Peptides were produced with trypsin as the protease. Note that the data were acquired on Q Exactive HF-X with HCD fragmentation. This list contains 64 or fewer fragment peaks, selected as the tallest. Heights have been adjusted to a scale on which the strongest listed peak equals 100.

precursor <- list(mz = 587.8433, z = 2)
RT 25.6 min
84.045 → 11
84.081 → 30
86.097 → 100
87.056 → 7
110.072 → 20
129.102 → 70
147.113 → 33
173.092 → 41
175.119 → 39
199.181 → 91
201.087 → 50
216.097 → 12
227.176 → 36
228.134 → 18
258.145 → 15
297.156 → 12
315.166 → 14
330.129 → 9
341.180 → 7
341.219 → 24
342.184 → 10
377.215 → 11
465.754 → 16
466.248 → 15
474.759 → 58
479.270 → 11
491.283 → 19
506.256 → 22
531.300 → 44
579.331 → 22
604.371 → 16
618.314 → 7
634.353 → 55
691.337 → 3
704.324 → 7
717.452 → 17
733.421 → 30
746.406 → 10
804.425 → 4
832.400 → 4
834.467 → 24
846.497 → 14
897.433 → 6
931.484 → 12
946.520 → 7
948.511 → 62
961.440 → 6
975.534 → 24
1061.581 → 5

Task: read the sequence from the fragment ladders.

Neutral mass 1173.672 Da (precursor m/z 587.8433, 2+).

Reading from the C-terminal end, the y series starts at water plus a proton (19.018):
y1 175.119: +156.101 = R
y3 377.215: +202.096 = a gap (could be A + M, or C + V, or T + T, in either order)
y4 506.256: +129.041 = E
y5 634.353: +128.097 = K
y6 733.421: +99.068 = V
y7 834.467: +101.046 = T
y8 948.511: +114.044 = N
Between the last y ion and the whole peptide (MH+): 226.17 = a gap consistent with L/I + L/I

b series, read from the N-terminus, starting from a proton (1.007):
b2 227.176: +226.169 = a gap consistent with L/I + L/I
b3 341.219: +114.043 = N

So far the sequence reads <gap 226.169>NTVKE<gap 202.096>R, with masses in place of the unread parts.

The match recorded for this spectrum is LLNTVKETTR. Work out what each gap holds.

- LL: calculated 226.168, observed 226.169
- TT: calculated 202.095, observed 202.096
Its calculated mass is 1173.672 Da, and the precursor gives 1173.672.

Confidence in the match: 0.99
Matched peaks: 84.045 -> E-H2O immonium; 84.081 -> K-NH3 immonium; 86.097 -> L/I immonium; 87.056 -> N immonium; 175.119 -> y1+; 199.181 -> a2+; 216.097 -> int NT; 227.176 -> b2+; 228.134 -> int LN; 258.145 -> int KE; 297.156 -> int NTV-H2O; 315.166 -> int NTV; 341.219 -> b3+; 377.215 -> y3+; 465.754 -> y8-H2O++; 466.248 -> y8-NH3++; 474.759 -> y8++; 506.256 -> y4+; 531.300 -> y9++; 579.331 -> parent-NH3++; 634.353 -> y5+; 733.421 -> y6+; 834.467 -> y7+; 931.484 -> y8-NH3+; 948.511 -> y8+